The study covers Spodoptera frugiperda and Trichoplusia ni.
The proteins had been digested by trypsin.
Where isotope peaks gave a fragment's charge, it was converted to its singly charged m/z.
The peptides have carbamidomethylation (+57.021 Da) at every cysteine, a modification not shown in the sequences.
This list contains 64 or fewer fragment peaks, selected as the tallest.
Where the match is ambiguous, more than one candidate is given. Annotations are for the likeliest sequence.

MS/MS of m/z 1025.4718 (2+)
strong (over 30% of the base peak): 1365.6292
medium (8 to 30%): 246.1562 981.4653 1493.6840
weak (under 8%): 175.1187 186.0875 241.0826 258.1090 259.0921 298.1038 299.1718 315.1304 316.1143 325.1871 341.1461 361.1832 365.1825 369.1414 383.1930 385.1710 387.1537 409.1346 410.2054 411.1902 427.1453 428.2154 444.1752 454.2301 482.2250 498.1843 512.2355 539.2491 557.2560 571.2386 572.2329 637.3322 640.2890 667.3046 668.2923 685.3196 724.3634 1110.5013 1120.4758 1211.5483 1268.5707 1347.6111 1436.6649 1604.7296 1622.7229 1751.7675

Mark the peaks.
{"175.1187": "y1", "246.1562": "y2", "361.1832": "y3", "637.3322": "y5", "724.3634": "y6", "981.4653": "y9", "1110.5013": "y10", "1211.5483": "y11", "1268.5707": "y12", "1365.6292": "y13", "1436.6649": "y14", "1493.6840": "y15", "1622.7229": "y16", "1751.7675": "y17", "299.1718": "b3", "428.2154": "b4", "557.2560": "b5", "685.3196": "b7", "1347.6111": "y13-H2O", "1604.7296": "y16-H2O", "410.2054": "b4-H2O", "411.1902": "b4-NH3", "539.2491": "b5-H2O", "667.3046": "b7-H2O", "668.2923": "b7-NH3", "186.0875": "GQ internal", "241.0826": "EE-H2O internal", "258.1090": "QE internal", "259.0921": "EE internal", "298.1038": "EEG-H2O internal", "315.1304": "GQE internal", "316.1143": "EEG internal", "369.1414": "QEE-H2O internal", "385.1710": "PGTE internal", "387.1537": "QEE internal", "444.1752": "GQEE internal", "571.2386": "PGTEGE internal"}

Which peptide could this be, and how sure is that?
  LGQEEGAPGTEGEASYLDAR | 99%

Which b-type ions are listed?
b3, b4, b5 and b7.

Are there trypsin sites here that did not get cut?
Count: 0.

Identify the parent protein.
RNA-binding protein 25 (LOC118276549, A0A9R0F003, Spodoptera frugiperda), residues 160 to 179 (shared; other genes: 2).

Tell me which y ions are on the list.
y1, y2, y3, y5, y6, y9, y10, y11, y12, y13, y14, y15, y16 and y17.